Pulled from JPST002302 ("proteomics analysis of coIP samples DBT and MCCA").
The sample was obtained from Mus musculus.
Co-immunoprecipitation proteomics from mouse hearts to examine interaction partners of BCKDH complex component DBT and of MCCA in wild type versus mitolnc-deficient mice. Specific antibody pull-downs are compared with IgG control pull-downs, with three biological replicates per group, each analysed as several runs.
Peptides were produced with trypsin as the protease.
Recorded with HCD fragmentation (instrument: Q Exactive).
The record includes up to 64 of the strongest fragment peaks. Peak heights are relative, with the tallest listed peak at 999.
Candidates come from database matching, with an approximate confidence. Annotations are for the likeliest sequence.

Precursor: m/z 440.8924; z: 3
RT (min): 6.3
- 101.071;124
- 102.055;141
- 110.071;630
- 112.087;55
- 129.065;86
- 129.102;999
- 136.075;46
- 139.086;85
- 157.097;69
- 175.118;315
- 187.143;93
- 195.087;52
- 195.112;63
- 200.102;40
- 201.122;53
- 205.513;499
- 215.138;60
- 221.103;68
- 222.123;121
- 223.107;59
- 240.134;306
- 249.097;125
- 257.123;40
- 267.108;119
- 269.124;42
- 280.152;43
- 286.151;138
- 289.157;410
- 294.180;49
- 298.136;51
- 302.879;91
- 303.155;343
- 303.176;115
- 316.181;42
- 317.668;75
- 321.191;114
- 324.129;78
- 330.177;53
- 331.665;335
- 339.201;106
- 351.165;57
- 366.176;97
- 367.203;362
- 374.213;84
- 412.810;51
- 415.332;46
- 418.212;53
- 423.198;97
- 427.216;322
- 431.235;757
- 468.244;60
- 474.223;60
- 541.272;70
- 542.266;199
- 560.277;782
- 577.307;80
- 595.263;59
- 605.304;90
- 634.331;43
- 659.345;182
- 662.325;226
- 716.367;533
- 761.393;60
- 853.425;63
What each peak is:
  175.118 y1
  303.176 y2
  374.213 y3
  431.235 y4
  560.277 y5
  659.345 y6
  330.177 y6²⁺
  716.367 y7
  853.425 y8
  427.216 y8²⁺
  541.272 y10²⁺
  240.134 b2
  339.201 b3
  468.244 b4
  605.304 b5
  303.155 b5²⁺
  662.325 b6
  331.665 b6²⁺
  761.393 b7
  286.151 y2-NH3
  542.266 y5-H2O
  418.212 y8-H2O²⁺
  222.123 b2-H2O
  223.107 b2-NH3
  321.191 b3-H2O
  577.307 a5
  634.331 a6
  129.065 GA internal
  129.102 GV-CO internal
  157.097 GV internal
  195.087 HG internal
  200.102 AQ internal
  249.097 EH-H2O internal
  257.123 GAQ internal
  267.108 EH internal
  324.129 EHG internal
  366.176 VEH internal
  423.198 VEHG internal
  101.071 imm Q
  102.055 imm E
  110.071 imm H
  112.087 imm R-NH3
Suggested sequence: (pyro)-QKVEHGVEGAQR
Probability correct: 99%
PTMs: cyclisation to pyroglutamate on the N-terminus; Explained intensity: 78%; Bonds covered: 10 of 11; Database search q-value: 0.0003; Protein's organism: Mus musculus; Observed mass: 1319.655 Da